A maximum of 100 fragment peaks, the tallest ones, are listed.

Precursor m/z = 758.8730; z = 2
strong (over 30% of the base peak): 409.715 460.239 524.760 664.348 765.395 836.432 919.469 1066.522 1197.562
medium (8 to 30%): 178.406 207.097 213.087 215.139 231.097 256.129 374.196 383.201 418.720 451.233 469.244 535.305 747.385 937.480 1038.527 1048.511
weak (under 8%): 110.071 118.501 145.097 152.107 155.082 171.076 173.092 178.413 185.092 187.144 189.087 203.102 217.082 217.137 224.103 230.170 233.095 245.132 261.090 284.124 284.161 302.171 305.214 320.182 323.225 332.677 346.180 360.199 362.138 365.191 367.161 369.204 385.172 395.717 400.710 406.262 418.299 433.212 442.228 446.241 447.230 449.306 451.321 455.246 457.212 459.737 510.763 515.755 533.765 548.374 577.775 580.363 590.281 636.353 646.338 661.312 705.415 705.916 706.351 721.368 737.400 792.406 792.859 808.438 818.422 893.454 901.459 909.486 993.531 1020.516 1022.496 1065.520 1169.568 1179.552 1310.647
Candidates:
1) (tmtpro)-TEETATEMLTS (99%)
Mods: a TMTpro tag on the N-terminus
Theoretical neutral mass: 1515.7299 Da
Error: +1.0 ppm
Bonds covered: 9 of 10
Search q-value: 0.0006
Species: Homo sapiens
Measured neutral mass: 1515.731 Da
Termini: one end was not made by the enzyme
Order not fixed by the main ion series: T10-S11
Fragment matches: 207.097 = y_2; 320.182 = y_3; 406.262 = b_1; 535.305 = b_2; 664.348 = b_3; 765.395 = b_4; 836.432 = b_5; 937.480 = b_6; 1066.522 = b_7; 1197.562 = b_8; 1310.647 = b_9; 189.087 = y_2-H2O; 302.171 = y_3-H2O; 433.212 = y_4-H2O; 646.338 = b_3-H2O; 747.385 = b_4-H2O; 818.422 = b_5-H2O; 919.469 = b_6-H2O; 1048.511 = b_7-H2O; 1179.552 = b_8-H2O; 636.353 = a_3; 737.400 = a_4; 808.438 = a_5; 909.486 = a_6; 1038.527 = a_7; 1169.568 = a_8; 145.097 = internal TA-CO; 155.082 = internal TA-H2O; 173.092 = internal TA; 187.144 = internal LT-CO; 203.102 = internal ET-CO; 213.087 = internal ET-H2O; 215.139 = internal LT; 217.137 = internal ML-CO; 231.097 = internal ET; 233.095 = internal EM-CO; 245.132 = internal ML; 261.090 = internal EM; 346.180 = internal MLT; 362.138 = internal TEM; 305.214 = whole tag

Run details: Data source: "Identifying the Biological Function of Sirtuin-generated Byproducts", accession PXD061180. The sample originates from Homo sapiens. Sample conditions: strain: HCT116; material: cell lysate; extract: soluble fraction after 48-58 °C heat gradient; multiplexed treatments: water control, O-acetyl-ADP-ribose, ADP-ribose, nicotinamide, NAD, AMP (1 mM each). The peptides result from digestion with trypsin. Fragment spectra were generated by HCD and measured on Orbitrap Fusion Lumos.